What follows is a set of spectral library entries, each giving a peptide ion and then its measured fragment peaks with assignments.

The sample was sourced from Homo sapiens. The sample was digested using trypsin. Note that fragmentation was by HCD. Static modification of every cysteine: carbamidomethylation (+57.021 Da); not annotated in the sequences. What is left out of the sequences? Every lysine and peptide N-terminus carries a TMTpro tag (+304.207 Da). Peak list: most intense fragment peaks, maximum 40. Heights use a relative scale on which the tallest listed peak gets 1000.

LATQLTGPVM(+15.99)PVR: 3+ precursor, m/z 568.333
110.071: 149
120.081: 72
155.081: 194 internal GP
169.134: 208 internal PV-CO
175.119: 252 y1+
197.128: 201 internal PV
212.103: 82
254.150: 79 internal GPV
286.691: 368
295.204: 146
305.216: 134 intact tag
350.720: 113
354.214: 185 y3-NH3+
357.702: 215 y6++
369.225: 120
371.240: 343 y3+
390.305: 126 a1+
418.300: 695 b1+
437.251: 93
451.321: 86
454.277: 177 y4-CH4SO+
489.337: 887 b2+
518.275: 199 y4+
546.356: 87
553.345: 116 y5-CH4SO+
572.374: 542 b3-H2O+
590.385: 571 b3+
607.412: 133
617.344: 125 y5+
650.398: 601 y6-CH4SO+
690.453: 155
700.433: 206 b4-H2O+
707.419: 819 y7-CH4SO+
714.396: 235 y6+
718.443: 1000 b4+
771.417: 324 y7+
808.466: 872 y8-CH4SO+
831.526: 102 b5+
872.465: 236 y8+
921.551: 229 y9-CH4SO+
Probability: 99%

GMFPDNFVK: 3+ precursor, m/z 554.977
110.071: 38
120.081: 1000 Imm-F
136.075: 44
159.091: 33
185.092: 49 internal PD-CO
213.087: 219 internal PD
219.149: 41
230.170: 78
232.177: 25
233.180: 44
234.123: 57
240.134: 26
282.108: 68
299.135: 54
305.215: 161 intact tag
327.130: 202 internal PDN
362.236: 128 b1+
388.289: 61
408.260: 117
411.165: 53
429.176: 79
436.256: 270
450.317: 32
451.320: 863 y1+
465.244: 27
465.282: 120 a2+
474.197: 26 internal FPDN
493.276: 546 b2+
528.244: 68
550.388: 445 y2+
557.270: 33
612.349: 275 a3+
640.344: 834 b3+
697.456: 68 y3+
706.388: 25
721.405: 62
834.491: 28
852.423: 205 b5+
938.471: 27 a6+
966.465: 188 b6+
Probability: 99%